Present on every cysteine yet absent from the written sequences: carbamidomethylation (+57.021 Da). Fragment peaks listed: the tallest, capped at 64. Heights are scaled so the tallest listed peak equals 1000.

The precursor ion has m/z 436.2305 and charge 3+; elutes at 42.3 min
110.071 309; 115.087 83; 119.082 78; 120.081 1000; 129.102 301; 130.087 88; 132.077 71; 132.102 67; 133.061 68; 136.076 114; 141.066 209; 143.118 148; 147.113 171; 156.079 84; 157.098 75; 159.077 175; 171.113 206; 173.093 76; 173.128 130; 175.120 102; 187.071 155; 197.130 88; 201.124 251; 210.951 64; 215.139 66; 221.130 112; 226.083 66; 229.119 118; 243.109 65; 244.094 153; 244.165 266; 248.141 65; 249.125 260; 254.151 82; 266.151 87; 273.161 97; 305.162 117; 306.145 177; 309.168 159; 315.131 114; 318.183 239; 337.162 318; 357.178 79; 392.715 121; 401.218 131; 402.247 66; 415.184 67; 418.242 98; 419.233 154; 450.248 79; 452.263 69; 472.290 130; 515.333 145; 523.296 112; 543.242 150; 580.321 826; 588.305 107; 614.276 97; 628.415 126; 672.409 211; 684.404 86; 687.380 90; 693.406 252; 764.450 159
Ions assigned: 147.113 is y1 +K; 244.165 is y2 +P; 452.263 is y4 +AH; 523.296 is y5 +A; 580.321 is y6 +G; 693.406 is y7 +L; 764.450 is y8 +A; 187.071 is b2 +AD; 415.184 is b4 +LD; 543.242 is b5 +Q; 614.276 is b6 +A; 129.102 is y1-H2O; 130.087 is y1-NH3; 159.077 is a2; 315.131 is int(DQA); 337.162 is int(GAAH); 357.178 is int(LDQ); 110.071 is imm H
First choice: ADLDQALGAAHPK, 99%
Modifications: none
Chemical formula: C56H91N17O19
Theoretical neutral mass: 1305.6677 Da
Precursor error: +1.5 ppm
Explained intensity: 37%
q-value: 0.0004
From protein: Cystathionine gamma-lyase (cth, F1QPF7)
Organism: Danio rerio
Measured neutral mass: 1305.670 Da
Order not fixed by the main ion series: A1-D2, L3-D4, A10-H11

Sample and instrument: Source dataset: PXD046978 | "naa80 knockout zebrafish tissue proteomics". The sample material stems from Danio rerio. Sample details: material: gut; genotype: wild type. Peptides were generated by digestion with trypsin. Instrument = Orbitrap Exploris 480; fragmentation = HCD.